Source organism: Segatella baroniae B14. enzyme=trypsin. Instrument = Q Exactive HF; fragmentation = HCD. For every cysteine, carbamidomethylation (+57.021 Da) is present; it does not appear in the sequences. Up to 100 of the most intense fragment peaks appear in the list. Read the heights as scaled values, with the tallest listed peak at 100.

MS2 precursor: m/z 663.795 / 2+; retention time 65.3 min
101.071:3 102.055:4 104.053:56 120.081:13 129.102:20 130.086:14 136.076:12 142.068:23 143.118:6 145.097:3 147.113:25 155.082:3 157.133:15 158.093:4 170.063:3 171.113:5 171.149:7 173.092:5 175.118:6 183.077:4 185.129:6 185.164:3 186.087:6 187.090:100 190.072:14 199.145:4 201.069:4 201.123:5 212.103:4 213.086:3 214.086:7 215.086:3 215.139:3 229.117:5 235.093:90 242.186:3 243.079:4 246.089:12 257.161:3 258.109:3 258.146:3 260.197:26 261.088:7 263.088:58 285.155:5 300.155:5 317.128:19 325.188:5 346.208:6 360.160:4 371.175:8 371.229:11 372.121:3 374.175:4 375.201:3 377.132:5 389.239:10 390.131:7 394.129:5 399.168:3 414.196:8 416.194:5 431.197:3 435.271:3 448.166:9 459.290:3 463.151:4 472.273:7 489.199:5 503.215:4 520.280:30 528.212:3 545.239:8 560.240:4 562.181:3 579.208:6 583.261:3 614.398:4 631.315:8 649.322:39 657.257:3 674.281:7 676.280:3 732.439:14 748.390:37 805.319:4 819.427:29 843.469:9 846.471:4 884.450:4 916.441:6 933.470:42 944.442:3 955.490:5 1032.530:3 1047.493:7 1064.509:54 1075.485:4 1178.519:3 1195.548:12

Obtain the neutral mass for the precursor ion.
Evaluating 2 × (m/z − 1.00728) gives 1325.575 Da.

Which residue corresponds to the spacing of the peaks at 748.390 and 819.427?
They sit 71.037 apart, and that matches alanine (A) (residue mass 71.037).

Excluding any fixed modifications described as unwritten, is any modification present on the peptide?
The answer is no.

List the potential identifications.
MMMNAVEMELK
Certainty: 90%

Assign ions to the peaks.
- E immonium, 102.055
- M immonium, 104.053
- y1-H2O, 129.102
- y1-NH3, 130.086
- int(AV-CO), 143.118
- y1, 147.113
- int(NA-CO), 158.093
- int(AV), 171.113
- int(NA), 186.087
- int(VE-CO), 201.123
- int(VE), 229.117
- a2, 235.093
- y2-H2O, 242.186
- int(EM-H2O), 243.079
- int(MN), 246.089
- y2, 260.197
- int(EM), 261.088
- b2, 263.088
- int(NAV), 285.155
- int(AVE), 300.155
- int(MNA), 317.128
- int(VEM), 360.160
- y3-H2O, 371.229
- int(EME-H2O), 372.121
- int(MEL), 374.175
- int(MMN), 377.132
- y3, 389.239
- int(EME), 390.131
- b3, 394.129
- int(NAVE), 414.196
- int(MNAV), 416.194
- int(AVEM), 431.197
- int(MMNA), 448.166
- int(VEME), 489.199
- int(EMEL), 503.215
- y4, 520.280
- b5-NH3, 562.181
- b5, 579.208
- y5-H2O, 631.315
- y5, 649.322
- y6, 748.390
- y7, 819.427
- y8-NH3, 916.441
- y8, 933.470
- y9-NH3, 1047.493
- y9, 1064.509
- y10-NH3, 1178.519
- y10, 1195.548

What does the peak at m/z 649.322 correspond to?
The peak at m/z 649.322 is the ion y5, which here means the last 5 residues (EMELK), charge 1+.

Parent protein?
Peptidase, M16 family (PBR_1208, D8DZ96), residues 646 to 656.